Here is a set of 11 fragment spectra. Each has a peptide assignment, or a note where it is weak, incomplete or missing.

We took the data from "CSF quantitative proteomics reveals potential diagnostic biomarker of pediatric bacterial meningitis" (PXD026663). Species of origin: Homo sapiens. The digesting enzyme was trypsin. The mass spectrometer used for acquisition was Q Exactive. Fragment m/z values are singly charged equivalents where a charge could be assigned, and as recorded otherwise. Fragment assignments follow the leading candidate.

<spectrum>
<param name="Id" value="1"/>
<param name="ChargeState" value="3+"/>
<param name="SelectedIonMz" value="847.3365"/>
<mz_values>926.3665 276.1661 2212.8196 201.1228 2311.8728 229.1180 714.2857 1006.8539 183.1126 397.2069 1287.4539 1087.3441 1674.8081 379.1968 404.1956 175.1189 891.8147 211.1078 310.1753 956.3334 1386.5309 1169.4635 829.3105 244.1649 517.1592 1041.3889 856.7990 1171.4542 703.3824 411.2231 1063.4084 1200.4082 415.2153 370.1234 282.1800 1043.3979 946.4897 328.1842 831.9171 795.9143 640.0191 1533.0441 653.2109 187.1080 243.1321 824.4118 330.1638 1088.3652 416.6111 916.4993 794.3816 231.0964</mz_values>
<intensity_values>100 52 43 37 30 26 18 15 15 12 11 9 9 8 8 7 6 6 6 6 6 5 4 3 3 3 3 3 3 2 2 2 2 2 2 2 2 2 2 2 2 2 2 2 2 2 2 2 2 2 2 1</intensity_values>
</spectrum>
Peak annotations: 175.1189 y1; 187.1080 internal VS; 201.1228 a2; 211.1078 b2-H2O; 229.1180 b2; 231.0964 internal TE; 276.1661 y2; 310.1753 b3-H2O; 328.1842 b3; 397.2069 b4-H2O; 415.2153 b4; 714.2857 y5; 829.3105 y6; 891.8147 y15^2; 926.3665 y7; 956.3334 y16^2; 1006.8539 y17^2; 1041.3889 y8; 1063.4084 y18^2; 1169.4635 y10; 2212.8196 y19; 2311.8728 y20
Matches:
- EVVSLTEAC[Carbamidomethyl]C[Carbamidomethyl]AEGADPDC[Carbamidomethyl]YDTR and a sodium ion in place of a proton (+21.982 Da), position not fixed by the fragments | 90%
Source protein: Vitamin D-binding protein (GC, P02774); Protein's organism: Homo sapiens; Neutral mass: 2538.988 Da

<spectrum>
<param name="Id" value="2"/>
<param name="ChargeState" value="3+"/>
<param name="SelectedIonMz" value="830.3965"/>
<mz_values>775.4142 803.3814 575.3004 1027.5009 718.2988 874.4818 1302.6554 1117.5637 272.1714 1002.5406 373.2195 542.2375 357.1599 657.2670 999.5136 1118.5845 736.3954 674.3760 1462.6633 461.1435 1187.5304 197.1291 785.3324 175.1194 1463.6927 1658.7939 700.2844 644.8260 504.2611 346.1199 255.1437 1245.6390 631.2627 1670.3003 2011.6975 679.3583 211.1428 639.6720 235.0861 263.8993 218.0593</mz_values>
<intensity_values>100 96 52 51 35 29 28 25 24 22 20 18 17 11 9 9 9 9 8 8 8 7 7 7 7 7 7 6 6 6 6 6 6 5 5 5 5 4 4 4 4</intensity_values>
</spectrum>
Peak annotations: 175.1194 y1; 197.1291 internal PV; 211.1428 internal IP; 218.0593 internal C[Carbamidomethyl]G; 255.1437 y2-NH3; 272.1714 y2; 346.1199 internal C[Carbamidomethyl]GQ; 357.1599 internal PVC[Carbamidomethyl]; 373.2195 y3; 461.1435 internal C[Carbamidomethyl]GQD; 504.2611 y4; 542.2375 internal PVC[Carbamidomethyl]GQ; 575.3004 y5; 631.2627 b4; 657.2670 internal PVC[Carbamidomethyl]GQD; 700.2844 b5-H2O; 718.2988 b5; 775.4142 y7; 874.4818 y8; 1002.5406 y9; 1027.5009 b8; 1117.5637 y10; 1187.5304 b9; 1245.6390 y11; 1302.6554 y12; 1462.6633 y13; 1658.7939 y15
Matches:
- [Carbamidomethyl]-RQEC[Carbamidomethyl]SIPVC[Carbamidomethyl]GQDQVTVAMTPR | 65%
- RQE[Carbamidomethyl]C[Carbamidomethyl]SIPVC[Carbamidomethyl]GQDQVTVAMTPR | 5%
The site of the modification is ambiguous.
Neutral mass: 2488.168 Da

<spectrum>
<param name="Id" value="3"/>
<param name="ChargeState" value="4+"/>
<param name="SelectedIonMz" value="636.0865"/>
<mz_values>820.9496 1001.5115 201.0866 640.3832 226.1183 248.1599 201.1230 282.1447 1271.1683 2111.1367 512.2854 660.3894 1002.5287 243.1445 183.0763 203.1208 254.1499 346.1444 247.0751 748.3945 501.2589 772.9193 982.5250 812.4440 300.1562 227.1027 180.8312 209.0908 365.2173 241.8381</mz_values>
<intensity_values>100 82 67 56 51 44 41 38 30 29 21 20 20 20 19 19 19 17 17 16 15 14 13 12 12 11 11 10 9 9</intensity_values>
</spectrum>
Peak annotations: 183.0763 b2-H2O; 201.0866 b2; 209.0908 internal PE-H2O; 227.1027 internal PE; 243.1445 internal NK; 247.0751 internal MD; 248.1599 y2; 282.1447 b3-H2O; 300.1562 b3; 346.1444 internal VMD; 365.2173 internal PGPL; 501.2589 y9^2; 512.2854 internal PGPLF; 640.3832 internal PGPLFK; 660.3894 y6; 820.9496 y15^2; 1001.5115 y9; 1271.1683 precursor^2; 2111.1367 y19
Matches:
- EAVMDINKPGPLFKPEN[Deamidated]GLLETK | 85%
Intensity explained: 73%; Source protein: Vitamin K-dependent protein S (PROS1, P07225); Protein's organism: Homo sapiens; Neutral mass: 2540.317 Da

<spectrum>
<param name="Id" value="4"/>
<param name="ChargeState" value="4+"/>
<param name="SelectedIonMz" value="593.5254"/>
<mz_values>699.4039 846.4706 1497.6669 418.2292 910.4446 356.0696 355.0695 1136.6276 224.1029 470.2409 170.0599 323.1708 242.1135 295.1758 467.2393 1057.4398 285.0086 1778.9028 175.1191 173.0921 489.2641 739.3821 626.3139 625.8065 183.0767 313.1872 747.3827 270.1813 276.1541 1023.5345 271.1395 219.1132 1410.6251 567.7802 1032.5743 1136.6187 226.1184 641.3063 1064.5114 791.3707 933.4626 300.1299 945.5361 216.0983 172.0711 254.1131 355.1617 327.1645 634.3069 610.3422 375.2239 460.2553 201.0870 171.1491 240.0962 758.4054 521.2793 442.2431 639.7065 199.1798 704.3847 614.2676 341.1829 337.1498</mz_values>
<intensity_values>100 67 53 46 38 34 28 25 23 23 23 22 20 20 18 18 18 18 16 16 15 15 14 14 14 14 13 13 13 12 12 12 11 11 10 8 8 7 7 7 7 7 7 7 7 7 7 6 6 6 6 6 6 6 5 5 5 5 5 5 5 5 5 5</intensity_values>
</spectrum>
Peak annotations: 175.1191 y1; 467.2393 y7^2; 610.3422 y5; 614.2676 b5; 625.8065 y10^2; 626.3139 y10^2+i; 739.3821 y6; 933.4626 y7; 1064.5114 y8; 1410.6251 y11; 1497.6669 y12
Matches:
- WQQGNIFSC[Carbamidomethyl]SVMH[Carbamidomethyl]EALHNR | 90%
Intensity explained: 17%; Source protein: Immunoglobulin heavy constant gamma 3 (IGHG3, P01860); Protein's organism: Homo sapiens; Neutral mass: 2370.072 Da

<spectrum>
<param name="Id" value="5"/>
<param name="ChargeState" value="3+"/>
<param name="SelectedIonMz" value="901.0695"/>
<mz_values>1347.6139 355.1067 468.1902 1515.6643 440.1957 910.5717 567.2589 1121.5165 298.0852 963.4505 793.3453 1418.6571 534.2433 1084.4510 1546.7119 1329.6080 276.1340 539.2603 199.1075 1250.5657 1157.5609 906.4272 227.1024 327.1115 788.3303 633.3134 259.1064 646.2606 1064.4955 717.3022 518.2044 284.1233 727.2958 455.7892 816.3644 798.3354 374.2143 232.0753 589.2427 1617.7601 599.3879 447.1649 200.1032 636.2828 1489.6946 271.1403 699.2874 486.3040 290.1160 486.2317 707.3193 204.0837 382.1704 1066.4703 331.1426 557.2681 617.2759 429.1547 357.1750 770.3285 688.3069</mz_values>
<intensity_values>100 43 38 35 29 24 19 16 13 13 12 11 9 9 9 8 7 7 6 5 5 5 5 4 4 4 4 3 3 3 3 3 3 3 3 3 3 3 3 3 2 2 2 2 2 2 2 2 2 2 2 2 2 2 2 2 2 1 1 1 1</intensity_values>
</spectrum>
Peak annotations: 199.1075 internal PE-CO; 200.1032 internal QA; 227.1024 internal PE; 232.0753 internal C[Carbamidomethyl]A; 271.1403 internal QAA; 284.1233 internal PEG; 298.0852 b3; 327.1115 a4; 331.1426 internal VC[Carbamidomethyl]A; 355.1067 b4; 374.2143 y3; 440.1957 a5; 447.1649 internal C[Carbamidomethyl]ASQ; 468.1902 b5; 534.2433 y4; 539.2603 a6; 567.2589 b6; 617.2759 y11-NH3^2; 633.3134 y5; 727.2958 b7; 770.3285 a8; 793.3453 y6; 798.3354 b8; 906.4272 y7; 963.4505 y8; 1064.4955 y9; 1084.4510 b11; 1121.5165 y10; 1250.5657 y11; 1329.6080 y12-H2O; 1347.6139 y12; 1418.6571 y13; 1489.6946 y14; 1546.7119 y15; 1617.7601 y16
Matches:
- C[Pyro-carbamidomethyl]GPGLVC[Carbamidomethyl]ASQAAGAAPEGTGLC[Carbamidomethyl]VC[Carbamidomethyl]AQR | 70%
Neutral mass: 2700.187 Da

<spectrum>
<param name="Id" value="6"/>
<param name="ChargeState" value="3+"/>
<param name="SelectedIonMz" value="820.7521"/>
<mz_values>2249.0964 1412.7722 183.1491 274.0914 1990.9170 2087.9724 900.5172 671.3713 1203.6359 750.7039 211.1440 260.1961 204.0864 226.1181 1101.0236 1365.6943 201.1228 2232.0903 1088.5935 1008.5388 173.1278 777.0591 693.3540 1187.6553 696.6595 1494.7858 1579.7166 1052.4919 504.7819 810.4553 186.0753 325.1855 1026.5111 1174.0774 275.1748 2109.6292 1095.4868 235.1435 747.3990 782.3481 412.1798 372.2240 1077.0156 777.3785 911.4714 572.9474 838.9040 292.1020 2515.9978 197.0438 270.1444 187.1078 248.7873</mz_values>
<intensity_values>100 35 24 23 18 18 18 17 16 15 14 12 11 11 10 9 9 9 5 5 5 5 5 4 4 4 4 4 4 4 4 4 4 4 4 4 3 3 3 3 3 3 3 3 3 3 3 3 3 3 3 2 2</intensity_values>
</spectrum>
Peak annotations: 183.1491 a2; 211.1440 b2; 260.1961 y2; 412.1798 internal PAQD; 504.7819 y9-H2O^2; 671.3713 y6; 750.7039 y19^3; 782.3481 b13^2; 838.9040 b14^2; 1026.5111 y17^2; 1077.0156 y18^2; 1101.0236 b19^2; 1174.0774 y20^2; 2232.0903 y19-H2O
Matches:
- LPPTTTC[Carbamidomethyl]QQQKEELLPAQDIK with a sodium ion in place of a proton (+21.982 Da) (unlocalised) | 40%
Neutral mass: 2459.234 Da

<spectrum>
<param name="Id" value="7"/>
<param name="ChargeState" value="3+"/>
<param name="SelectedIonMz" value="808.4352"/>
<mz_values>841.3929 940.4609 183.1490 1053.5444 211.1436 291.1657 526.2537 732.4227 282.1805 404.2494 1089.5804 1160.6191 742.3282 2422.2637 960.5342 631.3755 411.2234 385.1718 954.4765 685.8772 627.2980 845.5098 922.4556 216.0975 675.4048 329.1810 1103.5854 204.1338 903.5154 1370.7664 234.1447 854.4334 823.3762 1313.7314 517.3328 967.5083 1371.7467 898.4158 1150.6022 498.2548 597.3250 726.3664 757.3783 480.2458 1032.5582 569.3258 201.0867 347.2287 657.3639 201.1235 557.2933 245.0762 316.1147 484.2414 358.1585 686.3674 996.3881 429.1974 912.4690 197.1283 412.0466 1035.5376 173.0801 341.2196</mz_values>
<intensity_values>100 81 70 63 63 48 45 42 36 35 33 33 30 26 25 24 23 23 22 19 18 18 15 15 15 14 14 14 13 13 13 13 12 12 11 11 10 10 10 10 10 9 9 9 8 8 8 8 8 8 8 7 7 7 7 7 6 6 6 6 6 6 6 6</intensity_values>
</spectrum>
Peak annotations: no assignments
Matches: unassigned
Neutral mass: 2422.284 Da

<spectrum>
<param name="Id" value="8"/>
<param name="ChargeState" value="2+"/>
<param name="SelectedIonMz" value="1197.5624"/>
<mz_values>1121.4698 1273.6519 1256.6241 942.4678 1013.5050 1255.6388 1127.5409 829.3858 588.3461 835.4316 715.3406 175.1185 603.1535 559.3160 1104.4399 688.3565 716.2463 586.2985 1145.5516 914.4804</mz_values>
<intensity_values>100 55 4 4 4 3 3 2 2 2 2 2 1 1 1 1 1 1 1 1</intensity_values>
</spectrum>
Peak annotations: 175.1185 y1; 829.3858 b8; 1121.4698 b10; 1255.6388 y11-H2O; 1256.6241 y11-NH3; 1273.6519 y11
Matches:
- M[Oxidation]AEIPSSPYEPGQRGMKDTQR | 20%
- MAEIPSSP[Oxidation]YEPGQRGMKDTQR | 10%
- MAEIP[Oxidation]SSPYEPGQRGMKDTQR | 5%
The site of the modification is ambiguous.
Neutral mass: 2393.110 Da

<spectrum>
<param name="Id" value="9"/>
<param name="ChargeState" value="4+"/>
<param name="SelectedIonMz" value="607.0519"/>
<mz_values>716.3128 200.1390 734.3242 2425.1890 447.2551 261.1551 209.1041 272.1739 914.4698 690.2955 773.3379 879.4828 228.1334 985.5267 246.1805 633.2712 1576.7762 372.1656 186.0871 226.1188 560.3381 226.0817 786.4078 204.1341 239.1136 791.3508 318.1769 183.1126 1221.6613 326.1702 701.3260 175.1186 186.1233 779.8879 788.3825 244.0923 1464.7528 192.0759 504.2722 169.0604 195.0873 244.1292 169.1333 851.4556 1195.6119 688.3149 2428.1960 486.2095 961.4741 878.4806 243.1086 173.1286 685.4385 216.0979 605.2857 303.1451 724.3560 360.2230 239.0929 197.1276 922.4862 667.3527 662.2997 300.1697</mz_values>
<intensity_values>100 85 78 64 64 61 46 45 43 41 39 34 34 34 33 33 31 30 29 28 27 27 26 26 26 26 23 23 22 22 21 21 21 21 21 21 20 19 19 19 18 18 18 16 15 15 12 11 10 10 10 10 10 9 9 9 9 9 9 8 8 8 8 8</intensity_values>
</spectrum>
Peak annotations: 209.1041 b2; 244.1292 y2-NH3; 261.1551 y2; 360.2230 y3; 372.1656 b3; 447.2551 y4; 486.2095 b5; 560.3381 y5; 605.2857 a6; 633.2712 b6; 716.3128 b7-H2O; 724.3560 y12-NH3^2; 734.3242 b7; 788.3825 y13-NH3^2; 851.4556 y7; 1221.6613 y10; 1464.7528 y12; 2425.1890 precursor
Matches:
- AHYGGFTVQNEANK[Carbamidomethyl]YQISVNK | 65%
- AHYGGFTVQNE[Carbamidomethyl]ANKYQISVNK | 5%
The site of the modification is ambiguous.
Neutral mass: 2424.178 Da

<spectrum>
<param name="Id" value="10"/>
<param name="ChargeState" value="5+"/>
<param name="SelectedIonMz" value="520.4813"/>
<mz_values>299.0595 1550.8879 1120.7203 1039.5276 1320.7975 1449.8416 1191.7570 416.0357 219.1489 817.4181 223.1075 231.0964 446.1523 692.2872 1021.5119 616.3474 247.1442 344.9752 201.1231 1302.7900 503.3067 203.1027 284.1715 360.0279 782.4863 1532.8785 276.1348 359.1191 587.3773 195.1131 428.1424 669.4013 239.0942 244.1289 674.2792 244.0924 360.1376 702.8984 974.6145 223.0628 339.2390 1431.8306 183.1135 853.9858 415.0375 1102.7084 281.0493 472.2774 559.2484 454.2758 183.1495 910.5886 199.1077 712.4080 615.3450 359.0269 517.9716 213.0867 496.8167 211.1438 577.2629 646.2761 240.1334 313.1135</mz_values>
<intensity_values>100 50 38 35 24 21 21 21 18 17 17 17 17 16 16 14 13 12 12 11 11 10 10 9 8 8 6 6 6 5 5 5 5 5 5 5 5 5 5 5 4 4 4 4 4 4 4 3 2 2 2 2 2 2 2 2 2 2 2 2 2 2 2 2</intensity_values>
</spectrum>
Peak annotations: 183.1135 internal LS-H2O; 183.1495 internal PL-CO; 201.1231 internal LS; 203.1027 internal TE-CO; 211.1438 internal PL; 213.0867 internal TE-H2O; 219.1489 a2; 231.0964 internal TE; 244.0924 internal N[Deamidated]GA; 244.1289 internal SGV; 247.1442 b2; 284.1715 y2; 339.2390 internal PLK; 359.1191 internal N[Deamidated]GAD; 360.1376 internal TEE; 454.2758 y4; 559.2484 b6-H2O; 577.2629 b6; 587.3773 y11-H2O^2; 669.4013 y6; 674.2792 b7-H2O; 692.2872 b7; 782.4863 y7; 853.9858 y16^2; 910.5886 y8; 1102.7084 y10-H2O; 1120.7203 y10; 1191.7570 y11; 1302.7900 y12-H2O; 1320.7975 y12; 1431.8306 y13-H2O; 1449.8416 y13; 1532.8785 y14-H2O; 1550.8879 y14
Matches:
- VFSN[Deamidated]GADLSGVTEEAPLKLSKAVHK | 95%
Intensity explained: 51%; Source protein: Alpha-1-antitrypsin (SERPINA1, P01009); Protein's organism: Homo sapiens; Neutral mass: 2597.370 Da

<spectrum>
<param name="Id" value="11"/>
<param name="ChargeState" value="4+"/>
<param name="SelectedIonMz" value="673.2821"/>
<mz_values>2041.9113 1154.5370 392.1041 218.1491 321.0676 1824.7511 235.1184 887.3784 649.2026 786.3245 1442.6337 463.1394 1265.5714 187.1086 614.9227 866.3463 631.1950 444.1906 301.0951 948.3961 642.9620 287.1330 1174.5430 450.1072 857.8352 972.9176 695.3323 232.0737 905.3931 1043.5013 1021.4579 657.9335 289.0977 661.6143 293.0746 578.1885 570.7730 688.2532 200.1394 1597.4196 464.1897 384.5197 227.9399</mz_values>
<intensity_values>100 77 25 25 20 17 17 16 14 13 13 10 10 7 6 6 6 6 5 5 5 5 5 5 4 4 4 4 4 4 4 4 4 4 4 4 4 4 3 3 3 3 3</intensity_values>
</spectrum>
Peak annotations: 287.1330 y2-NH3; 289.0977 b2; 444.1906 y7^2; 450.1072 internal C[Carbamidomethyl]EC[Carbamidomethyl]; 464.1897 y3; 786.3245 y6; 857.8352 y14-NH3^2; 866.3463 y14^2; 887.3784 y7; 972.9176 b17-NH3^2; 1154.5370 y10; 1265.5714 y11-NH3; 1442.6337 y12
Matches:
- QC[Carbamidomethyl]DIRTGQC[Carbamidomethyl]EC[Carbamidomethyl]QPGITGQHC[Carbamidomethyl]ER | 90%
Intensity explained: 34%; Source protein: Laminin subunit gamma-1 (LAMC1, P11047); Protein's organism: Homo sapiens; Neutral mass: 2689.099 Da; Cleavage: one end was not made by the enzyme